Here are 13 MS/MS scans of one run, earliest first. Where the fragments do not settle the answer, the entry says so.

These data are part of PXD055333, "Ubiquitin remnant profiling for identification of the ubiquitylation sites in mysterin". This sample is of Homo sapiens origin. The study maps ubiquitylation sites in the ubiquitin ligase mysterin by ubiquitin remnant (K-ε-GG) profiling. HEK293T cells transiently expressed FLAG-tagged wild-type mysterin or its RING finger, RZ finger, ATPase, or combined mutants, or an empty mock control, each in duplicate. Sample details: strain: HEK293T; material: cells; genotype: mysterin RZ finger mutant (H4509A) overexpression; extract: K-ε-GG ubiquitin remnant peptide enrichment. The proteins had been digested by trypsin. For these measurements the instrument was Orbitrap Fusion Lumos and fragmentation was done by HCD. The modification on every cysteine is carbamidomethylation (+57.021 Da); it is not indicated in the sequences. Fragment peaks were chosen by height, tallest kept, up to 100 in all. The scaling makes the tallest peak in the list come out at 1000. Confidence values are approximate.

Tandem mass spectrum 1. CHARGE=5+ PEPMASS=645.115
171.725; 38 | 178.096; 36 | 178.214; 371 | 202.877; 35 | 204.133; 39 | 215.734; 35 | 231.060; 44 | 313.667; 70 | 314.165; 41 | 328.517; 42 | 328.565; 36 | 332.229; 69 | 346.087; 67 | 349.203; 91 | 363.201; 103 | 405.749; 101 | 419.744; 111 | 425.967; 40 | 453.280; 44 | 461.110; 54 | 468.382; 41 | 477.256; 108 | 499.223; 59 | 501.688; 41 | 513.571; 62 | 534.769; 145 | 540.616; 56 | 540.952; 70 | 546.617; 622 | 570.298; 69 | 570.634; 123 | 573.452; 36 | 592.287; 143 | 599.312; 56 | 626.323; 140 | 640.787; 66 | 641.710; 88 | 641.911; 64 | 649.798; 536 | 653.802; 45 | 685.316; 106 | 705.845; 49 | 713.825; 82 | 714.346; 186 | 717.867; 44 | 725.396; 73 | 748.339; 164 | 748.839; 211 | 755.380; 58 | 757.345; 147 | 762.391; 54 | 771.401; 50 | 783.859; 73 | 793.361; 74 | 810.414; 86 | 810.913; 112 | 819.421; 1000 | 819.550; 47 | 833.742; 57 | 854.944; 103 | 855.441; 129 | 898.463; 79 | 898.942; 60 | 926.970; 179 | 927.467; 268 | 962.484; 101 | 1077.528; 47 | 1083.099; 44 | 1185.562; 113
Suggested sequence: RKPEDVLDDDDAGSAPLK[GG]SSGQHQNDKGK
How sure: 99%
Cleavages seen: 15 of 28; Protein: Basigin (BSG, P35613); Observed mass: 3220.539 Da; Order taken from the database: R1-D5, P16-L17, S19-D26, G28-K29
Peak annotations: 204.133: y2, 231.060: int DD, 313.667: b5++, 332.229: y3, 346.087: int DDD, 363.201: b6++, 419.744: b7++, 453.280: int PLK[GG], 477.256: b8++, 534.769: b9++, 546.617: y14+++, 570.298: y15+++, 570.634: y15+++ 13C, 592.287: b10++, 599.312: y16+++, 626.323: b5, 640.787: b11-H2O++, 641.710: parent-NH3^5, 641.911: parent-NH3^5 13C, 649.798: b11++, 685.316: b12++, 705.845: y12-NH3++, 713.825: b13++, 714.346: y12++, 725.396: b6, 748.339: b14-H2O++, 748.839: b14-NH3++, 757.345: b14++, 762.391: y13-NH3++, 783.859: b15-H2O++, 810.414: y14-H2O++, 810.913: y14-NH3++, 819.421: y14++, 854.944: y15++, 855.441: y15++ 13C, 898.463: y16++, 926.970: y17++, 927.467: y17++ 13C, 962.484: y18++, 1077.528: y20++, 1185.562: y11

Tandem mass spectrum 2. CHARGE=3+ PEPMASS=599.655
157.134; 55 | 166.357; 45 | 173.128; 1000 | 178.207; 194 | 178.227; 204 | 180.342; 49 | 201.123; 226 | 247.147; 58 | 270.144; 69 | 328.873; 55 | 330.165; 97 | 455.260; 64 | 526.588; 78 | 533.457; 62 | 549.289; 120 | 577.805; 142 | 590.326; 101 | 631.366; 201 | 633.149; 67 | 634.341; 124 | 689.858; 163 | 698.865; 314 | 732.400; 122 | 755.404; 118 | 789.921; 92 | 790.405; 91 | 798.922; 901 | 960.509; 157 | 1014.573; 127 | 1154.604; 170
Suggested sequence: SLSIEIGHEVK[GG]TQNK
How sure: 50%
Other possibilities: SLSIEIGHEVKTQNK[GG], probability 45%
The site of the modification is ambiguous.
Protein: BET1 homolog (BET1, O15155); Observed mass: 1795.943 Da
Peak annotations for the leading candidate: 173.128: a2, 201.123: b2, 270.144: b3-H2O, 330.165: int SIE, 549.289: y8++, 577.805: y9++, 634.341: y10++, 689.858: y11-H2O++, 698.865: y11++, 732.400: y5, 755.404: y12++, 789.921: y13-H2O++, 790.405: y13-NH3++, 798.922: y13++, 960.509: y7, 1154.604: y9

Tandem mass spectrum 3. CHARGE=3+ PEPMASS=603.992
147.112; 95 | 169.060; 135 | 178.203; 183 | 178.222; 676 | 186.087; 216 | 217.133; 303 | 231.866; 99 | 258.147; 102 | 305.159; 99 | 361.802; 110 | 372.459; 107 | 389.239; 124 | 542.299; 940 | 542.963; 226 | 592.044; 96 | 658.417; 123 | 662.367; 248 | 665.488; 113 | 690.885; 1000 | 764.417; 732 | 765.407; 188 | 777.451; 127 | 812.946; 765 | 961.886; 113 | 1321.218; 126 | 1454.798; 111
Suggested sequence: ANPFGGASHAK[GG]GIVLEK
How sure: 90%
Cleavages seen: 7 of 16; Protein: Small ribosomal subunit protein uS12 (RPS23, P62266); Observed mass: 1808.954 Da; Order taken from the database: A1-N2, G6-K11, G12-V14, L15-E16
Peak annotations: 147.112: y1, 169.060: b2-NH3, 186.087: b2, 258.147: y2-H2O, 389.239: y3, 542.299: y15+++, 658.417: y6, 662.367: y12++, 690.885: y13++, 764.417: y14++, 812.946: y15++

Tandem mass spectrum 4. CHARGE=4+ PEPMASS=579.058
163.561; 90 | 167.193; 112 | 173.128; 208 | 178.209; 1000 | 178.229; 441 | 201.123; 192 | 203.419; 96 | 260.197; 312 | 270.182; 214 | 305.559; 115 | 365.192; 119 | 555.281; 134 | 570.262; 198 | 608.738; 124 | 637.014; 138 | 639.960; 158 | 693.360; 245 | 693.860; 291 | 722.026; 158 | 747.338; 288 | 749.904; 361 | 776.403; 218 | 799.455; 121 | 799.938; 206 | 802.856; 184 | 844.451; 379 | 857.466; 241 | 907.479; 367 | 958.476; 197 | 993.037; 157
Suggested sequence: VTEGLTDVILYHQPDDK[GG]KK
How sure: 45%
Other possibilities: VTEGLTDVILYHQPDDKK[GG]K, probability 40%
The site of the modification is ambiguous.
Protein: Heterogeneous nuclear ribonucleoprotein Q (SYNCRIP, O60506); Observed mass: 2312.203 Da
Peak annotations for the leading candidate: 173.128: a2, 201.123: b2, 555.281: y8++, 693.360: y10++, 693.860: y10++ 13C, 749.904: y11++, 844.451: y6, 907.479: y14++

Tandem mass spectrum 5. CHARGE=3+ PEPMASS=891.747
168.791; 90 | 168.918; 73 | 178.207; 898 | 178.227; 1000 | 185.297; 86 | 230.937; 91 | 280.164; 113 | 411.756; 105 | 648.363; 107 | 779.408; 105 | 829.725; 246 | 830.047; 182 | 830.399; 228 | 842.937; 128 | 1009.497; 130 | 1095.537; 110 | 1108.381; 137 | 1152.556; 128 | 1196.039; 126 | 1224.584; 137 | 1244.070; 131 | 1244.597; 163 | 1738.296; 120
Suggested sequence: DAPSLEEVEGHVADGSATEMGTTK[GG]K
How sure: 60%
Observed mass: 2672.219 Da
Peak annotations: 648.363: y5, 779.408: y6, 829.725: y23+++, 1009.497: y8, 1224.584: y11, 1244.070: y23++

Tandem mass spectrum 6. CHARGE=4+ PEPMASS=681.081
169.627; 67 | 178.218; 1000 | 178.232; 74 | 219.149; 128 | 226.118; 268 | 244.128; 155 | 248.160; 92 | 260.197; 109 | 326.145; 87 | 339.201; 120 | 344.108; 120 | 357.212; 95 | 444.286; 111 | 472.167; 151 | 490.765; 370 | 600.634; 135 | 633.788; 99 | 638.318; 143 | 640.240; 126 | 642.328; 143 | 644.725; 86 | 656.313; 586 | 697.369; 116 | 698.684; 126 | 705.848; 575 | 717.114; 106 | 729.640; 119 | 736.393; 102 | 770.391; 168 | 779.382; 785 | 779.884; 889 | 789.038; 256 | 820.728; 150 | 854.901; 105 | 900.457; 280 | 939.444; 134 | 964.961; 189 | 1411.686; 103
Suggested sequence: DKLSGEYEK[GG]FVSEDDRNSFTLK
How sure: 90%
Cleavages seen: 9 of 21; Protein: Heat shock 70 kDa protein 4 (HSPA4, P34932); Observed mass: 2720.295 Da; Order taken from the database: D1-K2, S4-Y7, S12-D14, D15-T20, L21-K22
Peak annotations: 226.118: b2-H2O, 244.128: b2, 260.197: y2, 339.201: b3-H2O, 357.212: b3, 490.765: y8++, 600.634: y14+++, 656.313: b10++, 705.848: b11++, 779.382: y13++, 779.884: y13++ 13C, 789.038: y19+++, 900.457: y14++, 964.961: y15++

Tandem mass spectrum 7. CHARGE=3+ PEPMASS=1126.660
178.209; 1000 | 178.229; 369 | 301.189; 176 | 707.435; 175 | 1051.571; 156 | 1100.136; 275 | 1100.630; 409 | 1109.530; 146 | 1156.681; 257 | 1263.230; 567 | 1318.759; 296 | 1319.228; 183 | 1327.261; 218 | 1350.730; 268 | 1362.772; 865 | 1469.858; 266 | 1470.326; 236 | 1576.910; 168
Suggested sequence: LLGGVTIAQGGVLPNIQAVLLPKK[GG]TESHKPGK
How sure: 35%
Other possibilities: LLGGVTIAQGGVLPNIQAVLLPKKTESHK[GG]PGK, probability 30%; LLGGVTIAQGGVLPNIQAVLLPK[GG]KTESHKPGK, probability 25%
The site of the modification is ambiguous.
Protein: Histone H2A type 2-B (H2AC21, Q8IUE6); Observed mass: 3376.958 Da
Peak annotations for the leading candidate: 301.189: y3, 707.435: b8-H2O, 1100.136: y19++, 1100.630: y19++ 13C, 1156.681: y20++, 1263.230: y23++, 1318.759: y24-NH3++, 1327.261: y24++, 1350.730: y11, 1362.772: y25++, 1469.858: y27++, 1576.910: y13

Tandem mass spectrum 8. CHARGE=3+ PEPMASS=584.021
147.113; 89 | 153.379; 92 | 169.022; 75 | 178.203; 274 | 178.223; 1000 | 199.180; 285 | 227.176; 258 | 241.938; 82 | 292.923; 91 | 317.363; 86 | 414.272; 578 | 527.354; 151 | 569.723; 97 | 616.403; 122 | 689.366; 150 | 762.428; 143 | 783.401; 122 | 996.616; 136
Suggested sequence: LLLEGVENK[GG]LIPGLK
How sure: 90%
Cleavages seen: 5 of 14; Protein: Long-chain-fatty-acid--CoA ligase 1 (ACSL1, P33121); Observed mass: 1749.041 Da; Order taken from the database: L3-E7, N8-L10, P12-L14
Peak annotations: 147.113: y1, 199.180: a2, 227.176: b2, 414.272: y4, 527.354: y5, 762.428: y13++, 996.616: y8

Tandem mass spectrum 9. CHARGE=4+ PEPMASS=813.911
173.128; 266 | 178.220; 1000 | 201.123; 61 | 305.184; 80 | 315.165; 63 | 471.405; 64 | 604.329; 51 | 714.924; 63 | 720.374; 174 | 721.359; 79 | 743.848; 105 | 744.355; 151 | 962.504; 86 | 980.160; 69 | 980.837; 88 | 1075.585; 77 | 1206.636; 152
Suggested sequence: SINPLGGFVHYGEVTNDFVMLK[GG]GCVVGTK
How sure: 90%
Cleavages seen: 8 of 28; Protein: Large ribosomal subunit protein uL3 (RPL3, P39023); Observed mass: 3251.615 Da; Order taken from the database: S1-I2, P4-H10, Y11-V19, G23-V26, G27-K29
Peak annotations: 173.128: a2, 201.123: b2, 305.184: y3, 315.165: b3, 720.374: y7, 744.355: y19+++, 962.504: y8, 980.160: y26+++, 1075.585: y9, 1206.636: y10

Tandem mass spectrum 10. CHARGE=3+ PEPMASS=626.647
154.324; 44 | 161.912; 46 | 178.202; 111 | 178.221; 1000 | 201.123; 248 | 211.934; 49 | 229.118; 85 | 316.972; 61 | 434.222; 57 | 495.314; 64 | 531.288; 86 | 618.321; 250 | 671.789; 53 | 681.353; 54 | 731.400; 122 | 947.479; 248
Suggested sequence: DLMTDLK[GG]SEISGDLAR
How sure: 90%
Cleavages seen: 5 of 15; Protein: Annexin A6 (ANXA6, P08133); Observed mass: 1876.919 Da; Order taken from the database: D1-L2, M3-K7, S8-E9, G12-R16
Peak annotations: 201.123: a2, 229.118: b2, 531.288: y5, 618.321: y6, 731.400: y7, 947.479: y9

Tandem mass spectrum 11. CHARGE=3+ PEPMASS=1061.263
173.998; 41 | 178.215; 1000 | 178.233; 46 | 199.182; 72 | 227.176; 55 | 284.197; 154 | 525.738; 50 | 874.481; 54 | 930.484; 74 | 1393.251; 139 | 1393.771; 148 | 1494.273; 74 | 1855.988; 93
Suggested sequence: ILGIPVIVTEQYPK[GG]GLGSTVQEIDLTGVK
How sure: 55%
Observed mass: 3180.767 Da
Peak annotations: 199.182: a2, 227.176: b2, 284.197: b3, 874.481: y8, 1393.251: y25++, 1855.988: y17

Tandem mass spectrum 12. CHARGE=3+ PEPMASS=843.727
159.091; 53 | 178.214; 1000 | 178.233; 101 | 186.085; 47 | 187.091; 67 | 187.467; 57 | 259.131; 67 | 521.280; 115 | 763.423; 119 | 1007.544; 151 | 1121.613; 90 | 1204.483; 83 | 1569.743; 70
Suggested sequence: QGFSYDYVFDWNMLK[GG]FGAAR
How sure: 90%
Cleavages seen: 5 of 19; Protein: Casein kinase I isoform epsilon (CSNK1E, P49674); Observed mass: 2528.159 Da; Order taken from the database: Q1-G2, F3-V8, F9-N12, M13-L14, F16-R20
Peak annotations: 159.091: imm. W, 186.085: b2, 521.280: y5, 763.423: y6, 1007.544: y8, 1204.483: b10-H2O, 1569.743: y12

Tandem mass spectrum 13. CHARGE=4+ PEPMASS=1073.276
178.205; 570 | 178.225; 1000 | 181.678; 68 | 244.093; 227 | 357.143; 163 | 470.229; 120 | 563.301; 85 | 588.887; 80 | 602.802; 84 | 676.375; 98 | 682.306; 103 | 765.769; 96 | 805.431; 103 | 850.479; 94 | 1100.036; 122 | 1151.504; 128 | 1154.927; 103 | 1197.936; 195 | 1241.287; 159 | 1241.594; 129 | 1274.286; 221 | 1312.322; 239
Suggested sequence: [Acetyl]-ADQLTEEQIAEFKEAFSLFDKDGDGTITTK[GG]ELGTVMR
How sure: 20%
Other possibilities: [Acetyl]-ADQLTEEQIAEFKEAFSLFDK[GG]DGDGTITTKELGTVMR, probability 20%; [Acetyl]-ADQLTEEQIAEFK[GG]EAFSLFDKDGDGTITTKELGTVMR, probability 20%
The site of the modification is ambiguous.
Observed mass: 4289.075 Da
Peak annotations for the leading candidate: 357.143: b3, 470.229: b4, 563.301: y5, 676.375: y6, 682.306: b6-H2O, 805.431: y7, 1274.286: y33+++